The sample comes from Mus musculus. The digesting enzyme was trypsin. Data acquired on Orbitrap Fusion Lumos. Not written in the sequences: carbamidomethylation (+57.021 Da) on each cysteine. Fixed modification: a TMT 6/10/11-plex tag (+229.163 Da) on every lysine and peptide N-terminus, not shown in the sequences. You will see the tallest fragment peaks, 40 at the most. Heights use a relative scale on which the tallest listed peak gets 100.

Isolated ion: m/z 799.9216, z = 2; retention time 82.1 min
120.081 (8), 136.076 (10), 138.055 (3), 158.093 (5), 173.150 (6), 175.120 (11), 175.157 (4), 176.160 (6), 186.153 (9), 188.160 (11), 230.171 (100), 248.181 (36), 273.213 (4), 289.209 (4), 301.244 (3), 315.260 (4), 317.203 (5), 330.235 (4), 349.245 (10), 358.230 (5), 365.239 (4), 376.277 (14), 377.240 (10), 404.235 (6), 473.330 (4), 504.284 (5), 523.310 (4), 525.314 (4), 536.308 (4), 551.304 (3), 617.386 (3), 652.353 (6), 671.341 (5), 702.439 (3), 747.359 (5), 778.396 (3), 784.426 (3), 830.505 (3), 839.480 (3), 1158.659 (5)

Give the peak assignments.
{"y1 +K": 376.277, "y2 +C": 536.308, "y4 +TF": 784.426, "b1 +S": 317.203, "b2 +S": 404.235, "b3 +F": 551.304, "b4 +T": 652.353, "a1": 289.209, "a3": 523.310, "F immonium": 120.081, "Y immonium": 136.076, "cleaved tag": 230.171}

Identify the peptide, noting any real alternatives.
SSFTYTFCK
Chance of being right: 99%

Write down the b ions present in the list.
b1, b2, b3 and b4.

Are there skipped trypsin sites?
None were missed.

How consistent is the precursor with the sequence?
Expected m/z 799.9181; deviation +4.4 ppm.